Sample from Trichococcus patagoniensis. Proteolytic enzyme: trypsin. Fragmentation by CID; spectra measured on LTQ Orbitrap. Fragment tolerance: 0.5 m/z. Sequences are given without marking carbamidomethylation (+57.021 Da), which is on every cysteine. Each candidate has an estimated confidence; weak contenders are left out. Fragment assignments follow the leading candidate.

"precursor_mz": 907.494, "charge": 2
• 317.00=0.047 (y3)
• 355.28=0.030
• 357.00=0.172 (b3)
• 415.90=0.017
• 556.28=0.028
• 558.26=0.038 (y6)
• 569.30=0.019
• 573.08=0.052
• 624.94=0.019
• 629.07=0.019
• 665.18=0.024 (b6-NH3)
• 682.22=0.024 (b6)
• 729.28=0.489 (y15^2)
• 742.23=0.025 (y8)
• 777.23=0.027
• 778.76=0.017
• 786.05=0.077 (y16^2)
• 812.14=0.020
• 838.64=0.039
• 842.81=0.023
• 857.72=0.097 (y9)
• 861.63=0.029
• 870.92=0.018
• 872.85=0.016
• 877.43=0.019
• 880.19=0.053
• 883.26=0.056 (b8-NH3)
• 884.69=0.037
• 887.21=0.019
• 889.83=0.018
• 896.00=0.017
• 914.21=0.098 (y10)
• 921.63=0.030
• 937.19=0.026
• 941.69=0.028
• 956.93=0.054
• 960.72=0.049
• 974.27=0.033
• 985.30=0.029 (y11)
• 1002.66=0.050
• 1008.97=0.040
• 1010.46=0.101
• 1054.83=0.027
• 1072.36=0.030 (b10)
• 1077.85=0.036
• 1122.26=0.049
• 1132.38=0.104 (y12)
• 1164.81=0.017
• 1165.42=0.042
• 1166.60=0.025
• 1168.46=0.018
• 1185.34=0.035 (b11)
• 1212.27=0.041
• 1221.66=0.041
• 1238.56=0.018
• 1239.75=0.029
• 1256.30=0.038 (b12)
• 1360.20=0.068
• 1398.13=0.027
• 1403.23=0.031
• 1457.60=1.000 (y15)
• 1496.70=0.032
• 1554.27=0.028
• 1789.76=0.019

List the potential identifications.
NEIPEVFAGDIAAAVGLK, probability 99%

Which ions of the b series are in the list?
b3, b6, b10, b11 and b12.

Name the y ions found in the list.
y3, y6, y8, y9, y10, y11, y12, y15 and y16.

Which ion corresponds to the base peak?
The peak at m/z 1457.60 comes from y15, that is, the last 15 residues (PEVFAGDIAAAVGLK), charge 1+.